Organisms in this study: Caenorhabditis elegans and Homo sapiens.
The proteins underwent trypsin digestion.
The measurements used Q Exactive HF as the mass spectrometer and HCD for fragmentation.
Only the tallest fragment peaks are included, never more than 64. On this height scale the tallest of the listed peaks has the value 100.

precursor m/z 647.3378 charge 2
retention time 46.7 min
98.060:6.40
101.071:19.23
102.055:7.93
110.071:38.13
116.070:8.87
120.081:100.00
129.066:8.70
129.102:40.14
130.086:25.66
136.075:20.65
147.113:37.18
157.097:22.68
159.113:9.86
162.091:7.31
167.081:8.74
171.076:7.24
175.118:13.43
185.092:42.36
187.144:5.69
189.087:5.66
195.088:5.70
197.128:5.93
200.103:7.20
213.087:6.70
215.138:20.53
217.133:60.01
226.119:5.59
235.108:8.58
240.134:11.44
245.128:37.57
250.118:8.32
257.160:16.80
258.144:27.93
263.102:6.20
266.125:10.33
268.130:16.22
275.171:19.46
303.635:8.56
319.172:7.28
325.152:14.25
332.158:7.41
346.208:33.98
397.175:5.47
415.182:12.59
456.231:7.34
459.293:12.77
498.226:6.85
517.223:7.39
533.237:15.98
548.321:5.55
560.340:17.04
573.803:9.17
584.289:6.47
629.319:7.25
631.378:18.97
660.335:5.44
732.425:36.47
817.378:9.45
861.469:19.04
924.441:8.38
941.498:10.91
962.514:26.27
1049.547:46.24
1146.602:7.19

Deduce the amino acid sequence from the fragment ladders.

In neutral form, the 2+ precursor at m/z 647.3378 has a mass of 1292.661 Da.

y series from the C-terminal end, starting value H2O + H+ (19.018):
y1 147.113: +128.095 = K
y2 275.171: +128.058 = Q
y3 346.208: +71.037 = A
y4 459.293: +113.085 = L/I
y5 560.340: +101.047 = T
y6 631.378: +71.038 = A
y7 732.425: +101.047 = T
y8 861.469: +129.044 = E
y9 962.514: +101.045 = T
y10 1049.547: +87.033 = S
y11 1146.602: +97.055 = P
The whole peptide (MH+) lies 147.07 above the last y ion, matching F

b-ion series, N-terminus onward, starting at 1.007 (a proton):
b2 245.128: +244.121 = a gap that fits F + P, or L/I + M (order open)
b3 332.158: +87.030 = S

Result: FPSTETATLAQK, 1292.661 Da (calculated). The ladders do not distinguish L from I.

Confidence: confident
Ions assigned: 147.113 -> y1; 275.171 -> y2; 346.208 -> y3; 459.293 -> y4; 560.340 -> y5; 631.378 -> y6; 732.425 -> y7; 861.469 -> y8; 962.514 -> y9; 1049.547 -> y10; 1146.602 -> y11; 573.803 -> y11^2; 245.128 -> b2; 332.158 -> b3; 129.102 -> y1-H2O; 130.086 -> y1-NH3; 257.160 -> y2-H2O; 258.144 -> y2-NH3; 817.378 -> b8-H2O; 217.133 -> a2; 157.097 -> int(PS-CO); 167.081 -> int(PS-H2O); 171.076 -> int(ST-H2O); 185.092 -> int(PS); 187.144 -> int(TL-CO); 189.087 -> int(ST); 197.128 -> int(TL-H2O); 200.103 -> int(AQ); 215.138 -> int(TL); 415.182 -> int(PSTE); 101.071 -> immonium Q; 102.055 -> immonium E; 120.081 -> immonium F